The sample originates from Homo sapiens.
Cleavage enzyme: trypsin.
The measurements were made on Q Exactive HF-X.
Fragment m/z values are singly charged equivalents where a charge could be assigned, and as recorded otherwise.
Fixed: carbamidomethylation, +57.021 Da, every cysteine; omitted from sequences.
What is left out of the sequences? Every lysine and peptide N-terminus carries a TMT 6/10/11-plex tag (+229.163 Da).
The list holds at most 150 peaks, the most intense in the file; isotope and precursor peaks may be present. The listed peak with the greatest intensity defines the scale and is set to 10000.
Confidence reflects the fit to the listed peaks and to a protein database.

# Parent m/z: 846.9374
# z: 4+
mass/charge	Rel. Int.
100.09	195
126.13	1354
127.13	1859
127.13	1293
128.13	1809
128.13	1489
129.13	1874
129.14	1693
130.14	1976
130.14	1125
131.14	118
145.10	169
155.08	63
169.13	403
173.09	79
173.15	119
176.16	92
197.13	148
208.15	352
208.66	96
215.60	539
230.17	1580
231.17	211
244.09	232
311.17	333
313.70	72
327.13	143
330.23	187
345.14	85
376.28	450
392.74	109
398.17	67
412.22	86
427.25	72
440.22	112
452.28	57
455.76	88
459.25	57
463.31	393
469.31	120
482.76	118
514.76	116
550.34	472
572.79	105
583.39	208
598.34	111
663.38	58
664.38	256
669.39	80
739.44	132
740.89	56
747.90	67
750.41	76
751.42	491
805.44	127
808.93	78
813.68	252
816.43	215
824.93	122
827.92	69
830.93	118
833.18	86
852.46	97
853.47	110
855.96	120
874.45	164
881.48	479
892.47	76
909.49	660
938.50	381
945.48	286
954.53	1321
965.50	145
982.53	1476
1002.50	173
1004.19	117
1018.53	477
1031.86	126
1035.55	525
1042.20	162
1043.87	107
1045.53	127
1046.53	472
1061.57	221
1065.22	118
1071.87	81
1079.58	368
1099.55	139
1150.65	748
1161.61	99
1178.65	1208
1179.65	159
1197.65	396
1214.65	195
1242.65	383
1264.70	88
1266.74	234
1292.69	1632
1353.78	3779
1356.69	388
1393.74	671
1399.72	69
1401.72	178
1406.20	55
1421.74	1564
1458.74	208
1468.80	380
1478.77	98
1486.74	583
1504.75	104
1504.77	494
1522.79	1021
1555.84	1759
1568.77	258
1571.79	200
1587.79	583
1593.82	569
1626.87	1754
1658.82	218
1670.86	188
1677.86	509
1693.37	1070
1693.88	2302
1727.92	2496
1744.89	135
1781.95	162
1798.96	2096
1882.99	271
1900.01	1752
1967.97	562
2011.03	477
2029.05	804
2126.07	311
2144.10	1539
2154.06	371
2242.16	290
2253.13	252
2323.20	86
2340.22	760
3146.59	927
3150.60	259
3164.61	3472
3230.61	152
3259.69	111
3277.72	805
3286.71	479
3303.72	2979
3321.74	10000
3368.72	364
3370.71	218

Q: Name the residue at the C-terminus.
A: That is lysine (K).

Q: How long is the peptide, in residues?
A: A total of 26 residues.

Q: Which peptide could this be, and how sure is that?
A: M(+15.99)RPNSNTPVNETATASDSKGTSNSSK
Assignment confidence: very high, 99%

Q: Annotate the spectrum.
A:
- y(1)+, 376.28
- y(2)+, 463.31
- y(3)+, 550.34
- y(4)+, 664.38
- y(5)+, 751.42
- y(6)+, 852.46
- y(7)+, 909.49
- y(8)+, 1266.74
- y(9)+, 1353.78
- y(10)+, 1468.80
- y(11)+, 1555.84
- y(12)+, 1626.87
- y(13)+, 1727.92
- y(14)+, 1798.96
- y(15)+, 1900.01
- y(16)+, 2029.05
- y(18)+, 2242.16
- y(25)++, 1504.77
- b(6)+, 945.48
- b(7)+, 1046.53
- b(9)+, 1242.65
- b(10)+, 1356.69
- y(13)-NH3++, 855.96
- y(14)-NH3+, 1781.95
- y(15)-NH3+, 1882.99
- y(16)-H2O+, 2011.03
- y(17)-NH3+, 2126.07
- b(2)-CH4SO+, 469.31
- b(6)-CH4SO+, 881.48
- b(7)-CH4SO+, 982.53
- b(7)-H2O++, 514.76
- b(8)-CH4SO+, 1079.58
- b(9)-CH4SO+, 1178.65
- b(10)-CH4SO+, 1292.69
- b(11)-CH4SO+, 1421.74
- b(12)-CH4SO+, 1522.79
- b(12)-H2O+, 1568.77
- b(13)-CH4SO+, 1593.82
- b(17)-CH4SO+, 1967.97
- a(7)+, 1018.53
- a(9)+, 1214.65
- int PVN, 311.17
- int NET-H2O, 327.13
- int NET, 345.14
- int NTPV, 412.22
- int PVNE, 440.22
- whole tag, 230.17
- reporter, 126.13
- reporter, 127.13
- reporter, 127.13
- reporter, 128.13
- reporter, 128.13
- reporter, 129.13
- reporter, 129.14
- reporter, 130.14
- reporter, 130.14
- reporter, 131.14
- whole tag isotope, 231.17
- b(9)-CH4SO+ isotope, 1179.65

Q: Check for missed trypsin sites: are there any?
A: 1, located after K19.

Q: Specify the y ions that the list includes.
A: y1, y2, y3, y4, y5, y6, y7, y8, y9, y10, y11, y12, y13, y14, y15, y16, y18 and y25.

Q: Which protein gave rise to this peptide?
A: Zinc finger protein 609 (ZNF609, O15014), residues 375 to 400.

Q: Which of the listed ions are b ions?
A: b6, b7, b9 and b10.